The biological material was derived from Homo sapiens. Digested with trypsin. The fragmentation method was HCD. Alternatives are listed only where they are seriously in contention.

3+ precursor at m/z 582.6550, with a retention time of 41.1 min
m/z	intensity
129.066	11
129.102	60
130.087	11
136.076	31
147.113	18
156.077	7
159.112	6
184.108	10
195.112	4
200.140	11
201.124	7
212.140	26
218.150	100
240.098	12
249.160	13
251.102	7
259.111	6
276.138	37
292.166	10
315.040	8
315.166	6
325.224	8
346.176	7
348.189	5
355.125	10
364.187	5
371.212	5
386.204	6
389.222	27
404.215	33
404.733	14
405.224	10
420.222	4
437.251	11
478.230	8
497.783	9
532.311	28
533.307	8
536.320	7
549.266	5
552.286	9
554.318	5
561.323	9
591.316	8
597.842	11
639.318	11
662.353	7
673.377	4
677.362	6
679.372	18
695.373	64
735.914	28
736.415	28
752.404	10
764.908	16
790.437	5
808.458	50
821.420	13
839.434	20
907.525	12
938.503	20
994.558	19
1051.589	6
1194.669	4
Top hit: M(ox)KLYSLSVLYKGEAK [99%]
Molecular formula: C80H132N18O23S; Error: -0.1 ppm; Backbone bonds with an ion: 12 of 14; Taxon: Homo sapiens
Matched peaks: y1 = 147.11 | y2 = 218.15 | y4 = 404.22 | y5 = 532.31 | y6 = 695.37 | y6^2 = 348.19 | y7 = 808.46 | y7^2 = 404.73 | y8 = 907.53 | y9 = 994.56 | y9^2 = 497.78 | y11 = 1194.67 | y11^2 = 597.84 | y12^2 = 679.37 | y13^2 = 735.91 | b2 = 276.14 | b3 = 389.22 | b3^2 = 195.11 | b4 = 552.29 | b5 = 639.32 | b6 = 752.40 | b7 = 839.43 | b7^2 = 420.22 | b8 = 938.50 | b9 = 1051.59 | b13^2 = 764.91 | y1-18 = 129.10 | y1-17 = 130.09 | y2-18 = 200.14 | y2-17 = 201.12 | y4-18 = 386.20 | y6-18 = 677.36 | b2-64 = 212.14 | b2-17 = 259.11 | b3-64 = 325.22 | b3-18 = 371.21 | b7-18 = 821.42 | precursor-64^3 = 561.32 | YS internal = 251.10 | YK internal = 292.17 | KGE internal = 315.17 | LYS-18 internal = 346.18 | LYS internal = 364.19 | YKGE internal = 478.23 | immonium Y = 136.08 | y13^2+i = 736.42